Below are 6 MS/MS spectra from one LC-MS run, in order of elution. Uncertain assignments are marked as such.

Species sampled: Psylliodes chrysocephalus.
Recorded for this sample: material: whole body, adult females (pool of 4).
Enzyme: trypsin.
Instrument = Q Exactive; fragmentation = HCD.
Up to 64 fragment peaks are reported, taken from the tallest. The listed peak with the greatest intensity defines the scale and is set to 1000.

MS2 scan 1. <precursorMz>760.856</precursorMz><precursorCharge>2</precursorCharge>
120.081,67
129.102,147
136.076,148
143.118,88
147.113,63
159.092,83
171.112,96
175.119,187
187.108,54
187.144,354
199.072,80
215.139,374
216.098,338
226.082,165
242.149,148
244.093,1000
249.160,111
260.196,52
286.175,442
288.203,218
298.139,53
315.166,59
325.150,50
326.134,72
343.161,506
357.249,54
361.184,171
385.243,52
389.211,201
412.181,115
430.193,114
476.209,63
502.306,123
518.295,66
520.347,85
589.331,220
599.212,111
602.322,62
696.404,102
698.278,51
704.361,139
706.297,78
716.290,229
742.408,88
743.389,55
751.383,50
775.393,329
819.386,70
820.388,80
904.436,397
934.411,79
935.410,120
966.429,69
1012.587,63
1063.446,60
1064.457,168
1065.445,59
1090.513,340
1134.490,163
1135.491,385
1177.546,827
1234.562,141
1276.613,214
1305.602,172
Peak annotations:
175.119 y(1)
288.203 y(2)
518.295 y(4)
589.331 y(5)
704.361 y(6)
775.393 y(7)
904.436 y(8)
1090.513 y(9)
1177.546 y(10)
1276.613 y(11)
244.093 b(2)
343.161 b(3)
430.193 b(4)
226.082 b(2)-H2O
325.150 b(3)-H2O
326.134 b(3)-NH3
412.181 b(4)-H2O
216.098 a(2)
315.166 a(3)
187.108 int. VS
187.144 int. TI-CO
215.139 int. TI
159.092 imm W
Call: NEVSWEADAETIR picked at isotope +1
Reliability: confident, 99%
PTMs: none | Matched intensity: 57% | Source protein: Uncharacterized protein (PSYICH_LOCUS12192, A0A9P0D3C7) | Location: 345-357

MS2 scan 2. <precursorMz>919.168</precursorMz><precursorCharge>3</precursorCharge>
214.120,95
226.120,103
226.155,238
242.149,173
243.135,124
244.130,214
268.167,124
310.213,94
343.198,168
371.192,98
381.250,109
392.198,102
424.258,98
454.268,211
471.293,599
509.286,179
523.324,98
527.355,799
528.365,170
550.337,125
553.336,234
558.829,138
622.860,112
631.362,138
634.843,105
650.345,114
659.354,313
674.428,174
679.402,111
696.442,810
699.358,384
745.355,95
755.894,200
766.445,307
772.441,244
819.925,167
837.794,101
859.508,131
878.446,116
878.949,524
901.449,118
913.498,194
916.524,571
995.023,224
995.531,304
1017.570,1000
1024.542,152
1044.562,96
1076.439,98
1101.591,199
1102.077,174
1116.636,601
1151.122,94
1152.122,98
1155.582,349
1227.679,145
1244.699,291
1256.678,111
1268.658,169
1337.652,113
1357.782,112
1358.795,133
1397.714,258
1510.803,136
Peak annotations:
471.293 y(4)
696.442 y(6)
859.508 y(7)
916.524 y(8)
1017.570 y(9)
509.286 y(9)(2+)
1116.636 y(10)
558.829 y(10)(2+)
1244.699 y(11)
622.860 y(11)(2+)
1357.782 y(12)
679.402 y(12)(2+)
995.023 y(19)(2+)
1044.562 y(20)(2+)
1101.591 y(21)(2+)
1151.122 y(22)(2+)
837.794 y(24)(3+)
244.130 b(2)
454.268 b(4)
553.336 b(5)
766.445 b(7)
1024.542 b(11)
1155.582 b(12)
1268.658 b(13)
634.843 b(13)(2+)
1397.714 b(14)
699.358 b(14)(2+)
1510.803 b(15)
755.894 b(15)(2+)
819.925 b(16)(2+)
1227.679 y(11)-NH3
226.120 b(2)-H2O
268.167 b(5)-H2O(2+)
650.345 b(6)-NH3
214.120 int. VN
226.155 int. PK
242.149 int. LQ
243.135 int. LE
310.213 int. PIV
371.192 int. ELQ
424.258 int. PIVN
523.324 int. PIVNV
550.337 int. PKPNI
995.531 y(19)(2+) iso1
1358.795 y(12) iso1
Call: KDPIVNVGGSGMLELQVTGYPKPNIK picked at isotope +1
Reliability: confident, 99%
PTMs: none | Matched intensity: 73% | Source protein: Obscurin (PSYICH_LOCUS8494, A0A9P0GFX6) | Location: 1256-1281

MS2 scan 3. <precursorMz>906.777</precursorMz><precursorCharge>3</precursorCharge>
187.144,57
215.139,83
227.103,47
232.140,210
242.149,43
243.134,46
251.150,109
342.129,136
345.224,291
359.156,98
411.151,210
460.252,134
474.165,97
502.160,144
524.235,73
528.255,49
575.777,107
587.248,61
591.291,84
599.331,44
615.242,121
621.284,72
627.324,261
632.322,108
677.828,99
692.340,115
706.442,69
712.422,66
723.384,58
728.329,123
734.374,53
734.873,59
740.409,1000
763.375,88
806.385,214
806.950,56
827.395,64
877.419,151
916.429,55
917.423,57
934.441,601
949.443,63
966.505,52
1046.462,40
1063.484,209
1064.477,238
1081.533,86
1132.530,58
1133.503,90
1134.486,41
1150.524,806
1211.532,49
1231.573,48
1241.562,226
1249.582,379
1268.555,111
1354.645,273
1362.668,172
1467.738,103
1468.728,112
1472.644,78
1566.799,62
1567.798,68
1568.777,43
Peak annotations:
232.140 y(2)
345.224 y(3)
460.252 y(4)
591.291 y(5)
692.340 y(6)
806.385 y(7)
877.419 y(8)
934.441 y(9)
1063.484 y(10)
1150.524 y(11)
1249.582 y(12)
1362.668 y(13)
251.150 b(2)
528.255 b(4)
627.324 b(5)
740.409 b(6)
966.505 b(8)
1081.533 b(9)
1241.562 b(10)
621.284 b(10)(2+)
1354.645 b(11)
677.828 b(11)(2+)
1467.738 b(12)
734.374 b(12)(2+)
1566.799 b(13)
916.429 y(9)-H2O
917.423 y(9)-NH3
1046.462 y(10)-NH3
1231.573 y(12)-H2O
723.384 b(6)-NH3
599.331 a(5)
227.103 int. PE
342.129 int. PED
502.160 int. PEDC[Carbamidomethyl]
615.242 int. PEDC[Carbamidomethyl]I
728.329 int. PEDC[Carbamidomethyl]II
734.873 b(12)(2+) iso1
1567.798 b(13) iso1
Call: HLYNVLPEDC[Carbamidomethyl]IIVSEGANTMDIGR picked at isotope +2
Reliability: confident, 99%
PTMs: carbamidomethylation on C10 | Matched intensity: 76% | Source protein: 2-hydroxyacyl-CoA lyase (PSYICH_LOCUS10580, A0A9P0D4C9) | Location: 373-396

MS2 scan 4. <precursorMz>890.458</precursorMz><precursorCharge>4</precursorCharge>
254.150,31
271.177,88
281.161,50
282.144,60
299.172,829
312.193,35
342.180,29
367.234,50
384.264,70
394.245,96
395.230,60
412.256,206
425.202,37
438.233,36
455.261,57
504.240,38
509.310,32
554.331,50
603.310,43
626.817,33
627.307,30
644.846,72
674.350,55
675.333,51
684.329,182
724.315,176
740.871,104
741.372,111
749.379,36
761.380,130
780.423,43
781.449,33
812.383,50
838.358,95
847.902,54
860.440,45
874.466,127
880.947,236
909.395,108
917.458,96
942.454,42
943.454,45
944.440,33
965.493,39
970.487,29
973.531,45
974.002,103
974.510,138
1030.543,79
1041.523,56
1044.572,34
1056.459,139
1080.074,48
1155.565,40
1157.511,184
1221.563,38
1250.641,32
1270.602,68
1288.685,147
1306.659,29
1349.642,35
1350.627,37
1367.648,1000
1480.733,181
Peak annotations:
1288.685 y(11)
644.846 y(11)(2+)
780.423 y(14)(2+)
860.440 y(15)(2+)
917.458 y(16)(2+)
974.002 y(17)(2+)
1030.543 y(18)(2+)
1080.074 y(19)(2+)
342.180 b(4)
455.261 b(5)
554.331 b(6)
942.454 b(10)
1041.523 b(11)
965.493 y(17)-NH3(2+)
438.233 b(5)-NH3
1480.733 b(15)-NH3
943.454 b(10) iso1
974.510 y(17)(2+) iso1
Call: AVGNIVTGDDVQTQVILNC[Carbamidomethyl]SALPC[Carbamidomethyl]LHHLLSSPK picked at isotope +2
Reliability: possible, 55%
Other possibilities: AVGNIVTGDDVQTQ[Deamidated]VILNC[Carbamidomethyl]SALPC[Carbamidomethyl]LHHLLSSPK picked at isotope +1 (unlikely, 20%); AVGNIVTGDDVQ[Deamidated]TQVILNC[Carbamidomethyl]SALPC[Carbamidomethyl]LHHLLSSPK picked at isotope +1 (unlikely, 15%)
Source protein: Importin subunit alpha (PSYICH_LOCUS14783, A0A9P0GI08) | Location: 307-339

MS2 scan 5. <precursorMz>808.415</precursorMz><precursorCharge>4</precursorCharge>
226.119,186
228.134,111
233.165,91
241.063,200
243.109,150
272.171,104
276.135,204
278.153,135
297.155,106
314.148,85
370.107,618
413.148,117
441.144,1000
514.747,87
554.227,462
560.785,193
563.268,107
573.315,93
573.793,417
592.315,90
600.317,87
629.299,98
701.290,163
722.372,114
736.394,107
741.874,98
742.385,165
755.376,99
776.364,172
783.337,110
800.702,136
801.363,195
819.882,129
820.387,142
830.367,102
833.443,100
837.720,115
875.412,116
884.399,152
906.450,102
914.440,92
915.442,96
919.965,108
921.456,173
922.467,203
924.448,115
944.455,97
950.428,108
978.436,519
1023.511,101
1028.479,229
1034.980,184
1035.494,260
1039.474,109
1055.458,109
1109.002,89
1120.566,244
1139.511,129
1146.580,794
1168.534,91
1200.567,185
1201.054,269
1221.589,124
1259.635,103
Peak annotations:
722.372 y(6)
921.456 y(8)
1146.580 y(10)
573.793 y(10)(2+)
801.363 b(8)
914.440 b(9)
1028.479 b(10)
514.747 b(10)(2+)
563.268 b(11)(2+)
741.874 b(14)(2+)
783.337 b(8)-H2O
1221.589 b(12)-NH3
243.109 int. NAG
297.155 int. PQA
915.442 b(9) iso1
922.467 y(8) iso1
Call: KMPDNAGSINPLMLINQMLPQAQFEEIGK picked at isotope +3
Reliability: likely, 80%
Other possibilities: KMPDNAGSINPLMLIN[Deamidated]QMLPQAQFEEIGK picked at isotope +2 (unlikely, 5%)
Source protein: DRBM domain-containing protein (PSYICH_LOCUS13006, A0A9P0D5G1) | Location: 335-363

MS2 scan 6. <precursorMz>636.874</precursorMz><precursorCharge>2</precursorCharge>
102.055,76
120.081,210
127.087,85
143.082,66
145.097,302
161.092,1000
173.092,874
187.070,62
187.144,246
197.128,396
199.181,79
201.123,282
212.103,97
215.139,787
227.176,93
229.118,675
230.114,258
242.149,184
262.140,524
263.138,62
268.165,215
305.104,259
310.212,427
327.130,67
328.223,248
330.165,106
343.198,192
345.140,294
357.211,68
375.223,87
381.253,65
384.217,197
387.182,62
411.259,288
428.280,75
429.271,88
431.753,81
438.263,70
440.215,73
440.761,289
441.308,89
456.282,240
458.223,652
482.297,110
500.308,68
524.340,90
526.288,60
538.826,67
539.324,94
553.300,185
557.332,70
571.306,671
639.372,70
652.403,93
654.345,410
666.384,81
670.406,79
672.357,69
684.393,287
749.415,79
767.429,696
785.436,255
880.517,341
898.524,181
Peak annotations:
161.092 y(2)
262.140 y(3)
375.223 y(4)
229.118 b(2)
330.165 b(3)
387.182 b(4)
458.223 b(5)
571.306 b(6)
684.393 b(7)
785.436 b(8)
898.524 b(9)
143.082 y(2)-H2O
357.211 y(4)-H2O
440.215 b(5)-H2O
553.300 b(6)-H2O
666.384 b(7)-H2O
767.429 b(8)-H2O
880.517 b(9)-H2O
201.123 a(2)
145.097 int. TA-CO
173.092 int. TA
187.144 int. IT-CO
197.128 int. IT-H2O
199.181 int. LI-CO
212.103 int. TGA-H2O
215.139 int. IT
227.176 int. LI
230.114 int. TGA
242.149 int. GAL
310.212 int. LIT-H2O
328.223 int. LIT
343.198 int. TGAL
345.140 int. DTGA
429.271 int. TLLT
441.308 int. LITL
Call: IDTGALITLLTAA
Reliability: confident, 99%
PTMs: none | Matched intensity: 75% | Source protein: EF-hand domain-containing protein (PSYICH_LOCUS14767, A0A9P0D530) | Location: 178-190 | Specificity: one end was not made by the enzyme